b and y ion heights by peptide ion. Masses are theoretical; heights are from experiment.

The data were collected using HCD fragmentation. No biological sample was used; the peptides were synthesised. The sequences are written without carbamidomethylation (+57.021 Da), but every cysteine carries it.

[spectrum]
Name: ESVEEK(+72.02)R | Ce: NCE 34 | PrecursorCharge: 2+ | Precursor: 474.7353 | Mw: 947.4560
M/Z,RA,assignment
175.119,100,y1+
217.082,4,b2+
316.150,2,b3+
375.235,46,y2+
504.278,35,y3+
574.235,2,b5+
633.320,22,y4+
774.352,2,b6+

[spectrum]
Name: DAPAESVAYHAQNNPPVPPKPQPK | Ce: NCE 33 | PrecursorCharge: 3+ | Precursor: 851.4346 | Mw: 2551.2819
M/Z,RA,assignment
147.113,3,y1+
187.071,7,b2+
244.166,21,y2+
284.124,10,b3+
355.161,6,b4+
396.242,15,y7++
469.277,28,y4+
484.204,4,b5+
542.829,32,y10++
597.372,4,y5+
599.851,3,y11++
694.425,9,y6+
791.477,100,y7+
824.950,6,y15++
881.413,3,b17++
890.546,5,y8+
906.481,3,y16++
942.000,7,y17++
987.599,28,y9+
991.534,6,y18++
1035.050,8,y19++
1041.464,2,b10+
1084.651,34,y10+
1091.040,6,b21++
1099.571,7,y20++
1135.090,7,y21++
1183.616,6,y22++
1198.694,3,y11+
1240.559,3,b12+
1312.737,4,y12+
1354.602,5,b13+
1468.645,11,b14+
1511.833,2,y14+

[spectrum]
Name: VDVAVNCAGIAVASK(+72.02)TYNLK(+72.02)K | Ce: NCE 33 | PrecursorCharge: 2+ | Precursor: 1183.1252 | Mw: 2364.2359
M/Z,RA,assignment
147.113,6,y1+
215.103,30,b2+
314.171,84,b3+
347.229,49,y2+
385.208,100,b4+
460.313,21,y3+
484.277,17,b5+
574.356,36,y4+
598.320,8,b6+
737.419,31,y5+
814.919,3,b16++
838.467,42,y6+
886.409,6,b9+
1010.014,2,b19++
1038.583,20,y7+
1125.615,44,y8+
1196.652,68,y9+
1240.635,6,b13+
1295.721,37,y10+
1366.758,76,y11+
1479.842,13,y12+
1536.863,39,y13+
1607.900,20,y14+

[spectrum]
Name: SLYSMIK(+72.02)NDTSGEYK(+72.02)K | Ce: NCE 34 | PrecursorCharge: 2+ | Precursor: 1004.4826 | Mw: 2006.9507
M/Z,RA,assignment
147.113,35,y1+
201.123,73,b2+
347.229,84,y2+
364.187,44,b3+
451.219,35,b4+
510.292,55,y3+
639.335,22,y4+
696.356,39,y5+
783.388,41,y6+
884.436,43,y7+
999.463,26,y8+
1113.506,98,y9+
1313.622,100,y10+
1426.706,48,y11+
1557.746,15,y12+
1644.779,12,y13+

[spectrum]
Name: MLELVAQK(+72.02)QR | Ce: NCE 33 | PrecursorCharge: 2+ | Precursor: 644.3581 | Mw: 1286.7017
M/Z,RA,assignment
175.119,15,y1+
245.132,37,b2+
303.178,9,y2+
351.698,1,y5++
374.174,44,b3+
457.775,1,y7++
487.258,11,b4+
503.294,14,y3+
586.327,1,b5+
631.352,25,y4+
702.389,100,y5+
785.423,2,b7+
801.458,69,y6+
914.542,47,y7+
1043.584,53,y8+
1113.597,1,b9+
1156.668,8,y9+

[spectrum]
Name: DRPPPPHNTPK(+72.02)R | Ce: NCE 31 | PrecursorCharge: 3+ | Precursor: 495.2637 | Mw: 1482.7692
M/Z,RA,assignment
175.119,100,y1+
233.624,81,b4++
282.150,57,b5++
330.677,10,b6++
344.193,5,y5++
456.228,29,b8++
461.249,14,y7++
466.241,36,b4+
472.288,21,y3+
506.752,3,b9++
509.775,11,y8++
573.336,45,y4+
606.828,8,y10++
655.336,3,b11++
660.346,3,b6+
687.378,37,y5+
824.437,32,y6+
911.448,3,b8+
921.490,11,y7+

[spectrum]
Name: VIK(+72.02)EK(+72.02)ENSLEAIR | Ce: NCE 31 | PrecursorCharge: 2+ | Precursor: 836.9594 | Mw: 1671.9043
M/Z,RA,assignment
175.119,100,y1+
213.160,10,b2+
288.203,12,y2+
359.240,30,y3+
413.276,18,b3+
466.246,7,y8++
488.283,24,y4+
542.318,16,b4+
566.304,2,y9++
601.367,6,y5+
688.399,11,y6+
730.883,14,y11++
802.442,18,y7+
931.484,35,y8+
1131.600,33,y9+
1260.643,42,y10+
1460.759,18,y11+